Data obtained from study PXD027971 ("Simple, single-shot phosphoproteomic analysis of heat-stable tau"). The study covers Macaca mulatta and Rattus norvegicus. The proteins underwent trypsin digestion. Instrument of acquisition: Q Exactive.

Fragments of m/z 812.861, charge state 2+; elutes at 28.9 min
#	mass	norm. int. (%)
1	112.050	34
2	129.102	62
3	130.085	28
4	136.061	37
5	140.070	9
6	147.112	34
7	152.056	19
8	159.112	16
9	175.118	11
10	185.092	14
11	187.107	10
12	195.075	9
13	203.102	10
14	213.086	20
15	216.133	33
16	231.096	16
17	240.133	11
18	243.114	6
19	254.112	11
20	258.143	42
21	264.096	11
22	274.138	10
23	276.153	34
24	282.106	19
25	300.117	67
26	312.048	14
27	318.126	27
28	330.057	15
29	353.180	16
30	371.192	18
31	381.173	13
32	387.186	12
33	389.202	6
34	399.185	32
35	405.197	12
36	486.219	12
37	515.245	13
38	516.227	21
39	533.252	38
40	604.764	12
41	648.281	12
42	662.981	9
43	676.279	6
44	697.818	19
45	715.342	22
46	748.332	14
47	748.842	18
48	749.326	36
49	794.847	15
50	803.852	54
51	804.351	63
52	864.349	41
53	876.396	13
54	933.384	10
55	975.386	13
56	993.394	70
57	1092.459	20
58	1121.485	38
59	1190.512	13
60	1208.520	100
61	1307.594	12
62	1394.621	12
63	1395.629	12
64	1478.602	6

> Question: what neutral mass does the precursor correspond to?
Neutral mass: 1623.707 Da; formula: (m/z − 1.00728) × 2.

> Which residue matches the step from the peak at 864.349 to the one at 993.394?
Here the gap is 129.045, a match for glutamate (E) with its residue mass of 129.043.

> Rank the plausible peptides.
ETSVSKEDTDQEEK
Match confidence: almost certain, 99%

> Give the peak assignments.
147.112 is y1 | 276.153 is y2 | 405.197 is y3 | 533.252 is y4 | 648.281 is y5 | 749.326 is y6 | 864.349 is y7 | 993.394 is y8 | 1121.485 is y9 | 1208.520 is y10 | 604.764 is y10++ | 1307.594 is y11 | 1394.621 is y12 | 697.818 is y12++ | 748.332 is y13++ | 231.096 is b2 | 318.126 is b3 | 876.396 is b8 | 1092.459 is b10 | 1478.602 is b13 | 129.102 is y1-H2O | 130.085 is y1-NH3 | 258.143 is y2-H2O | 387.186 is y3-H2O | 515.245 is y4-H2O | 516.227 is y4-NH3 | 975.386 is y8-H2O | 1190.512 is y10-H2O | 213.086 is b2-H2O | 300.117 is b3-H2O | 399.185 is b4-H2O | 486.219 is b5-H2O | 203.102 is a2 | 803.852 is parent-H2O++ | 804.351 is parent-NH3++ | 159.112 is int SV-CO | 187.107 is int SV | 216.133 is int SK | 274.138 is int SVS | 1395.629 is y12 M+1